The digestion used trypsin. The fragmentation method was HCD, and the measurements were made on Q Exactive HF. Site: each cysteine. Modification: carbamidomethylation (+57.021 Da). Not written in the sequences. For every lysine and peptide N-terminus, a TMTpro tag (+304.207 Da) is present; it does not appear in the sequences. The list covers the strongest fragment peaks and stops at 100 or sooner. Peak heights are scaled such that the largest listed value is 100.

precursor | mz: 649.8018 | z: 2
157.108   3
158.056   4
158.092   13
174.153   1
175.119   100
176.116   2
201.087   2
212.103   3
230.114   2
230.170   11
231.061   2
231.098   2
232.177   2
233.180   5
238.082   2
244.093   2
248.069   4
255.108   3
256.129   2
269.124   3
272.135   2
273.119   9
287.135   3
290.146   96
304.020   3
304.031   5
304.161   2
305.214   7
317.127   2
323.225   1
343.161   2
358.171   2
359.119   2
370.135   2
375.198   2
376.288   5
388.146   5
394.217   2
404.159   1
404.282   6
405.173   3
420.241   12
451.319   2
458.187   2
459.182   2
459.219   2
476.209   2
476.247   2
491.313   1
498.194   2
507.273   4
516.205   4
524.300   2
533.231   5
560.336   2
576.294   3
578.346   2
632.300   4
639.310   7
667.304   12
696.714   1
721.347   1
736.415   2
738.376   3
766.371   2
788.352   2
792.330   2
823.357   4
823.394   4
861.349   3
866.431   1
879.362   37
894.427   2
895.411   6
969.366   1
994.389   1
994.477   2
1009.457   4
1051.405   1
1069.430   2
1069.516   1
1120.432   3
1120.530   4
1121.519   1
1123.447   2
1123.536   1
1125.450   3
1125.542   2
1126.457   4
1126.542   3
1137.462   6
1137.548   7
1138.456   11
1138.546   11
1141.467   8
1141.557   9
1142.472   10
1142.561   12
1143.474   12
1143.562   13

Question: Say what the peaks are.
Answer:
mz,ion
175.12,y1
290.15,y2
405.17,y3
476.21,y4
533.23,y5
632.30,y6
792.33,y7
879.36,y8
420.24,b1
507.27,b2
667.30,b3
766.37,b4
823.39,b5
894.43,b6
1009.46,b7
157.11,y1-H2O
158.09,y1-NH3
272.14,y2-H2O
273.12,y2-NH3
388.15,y3-NH3
459.18,y4-NH3
516.21,y5-NH3
861.35,y8-H2O
639.31,a3
738.38,a4
866.43,a6
231.06,int(DD)
244.09,int(GAD)
248.07,int(SC)
317.13,int(CVG)
343.16,int(VGAD)
359.12,int(GADD)
404.16,int(SCVG)
305.21,cleaved tag

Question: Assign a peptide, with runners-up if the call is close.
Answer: DSCVGADDR, probability 99%

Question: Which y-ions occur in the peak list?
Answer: y1, y2, y3, y4, y5, y6, y7 and y8.

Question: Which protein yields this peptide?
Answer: SPRY domain-containing protein 4 (Spryd4, Q4FZT8), residues 112 to 120.

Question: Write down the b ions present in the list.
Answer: b1, b2, b3, b4, b5, b6 and b7.